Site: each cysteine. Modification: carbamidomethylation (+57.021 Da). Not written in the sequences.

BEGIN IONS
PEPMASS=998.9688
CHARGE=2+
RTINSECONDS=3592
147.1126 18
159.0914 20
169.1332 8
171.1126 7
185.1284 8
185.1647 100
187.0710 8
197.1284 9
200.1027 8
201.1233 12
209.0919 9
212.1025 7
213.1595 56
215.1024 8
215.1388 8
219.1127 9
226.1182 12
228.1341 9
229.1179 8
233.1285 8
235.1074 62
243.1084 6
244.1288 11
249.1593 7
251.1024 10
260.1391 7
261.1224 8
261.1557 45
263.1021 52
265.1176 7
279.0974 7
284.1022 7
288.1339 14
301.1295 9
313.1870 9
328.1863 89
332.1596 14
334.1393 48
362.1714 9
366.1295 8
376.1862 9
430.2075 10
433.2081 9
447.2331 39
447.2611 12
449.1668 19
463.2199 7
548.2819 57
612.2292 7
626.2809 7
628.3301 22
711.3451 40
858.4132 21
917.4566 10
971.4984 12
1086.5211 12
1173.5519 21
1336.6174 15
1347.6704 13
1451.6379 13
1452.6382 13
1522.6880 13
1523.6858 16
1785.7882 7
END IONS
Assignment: LVDFADYSDLFYTWNK (secure)
Mods: none | Formula: C96H129N19O28 | Calculated monoisotopic mass: 1995.9254 Da | Error: -1.2 ppm | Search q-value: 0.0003
Interpreted peaks:
147.1126  y1
261.1557  y2
447.2331  y3
548.2819  y4
711.3451  y5
858.4132  y6
971.4984  y7
1086.5211  y8
1173.5519  y9
1336.6174  y10
1451.6379  y11
1522.6880  y12
213.1595  b2
328.1863  b3
244.1288  y2-NH3
430.2075  y3-NH3
185.1647  a2
187.0710  int. AD
201.1233  int. DL-CO
215.1024  int. VD
219.1127  int. FA
229.1179  int. DL
235.1074  int. DF-CO
251.1024  int. YS
260.1391  int. TW-CO
263.1021  int. DF
265.1176  int. YT
279.0974  int. DY
288.1339  int. TW
301.1295  int. WN
334.1393  int. DFA
362.1714  int. VDF
366.1295  int. DYS
376.1862  int. DLF
433.2081  int. VDFA
449.1668  int. DFAD
463.2199  int. SDLF
159.0914  imm W
1452.6382  y11 isotope
1523.6858  y12 isotope

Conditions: Digestion of the proteins employed trypsin. Precursors were fragmented using HCD; instrument: Q Exactive.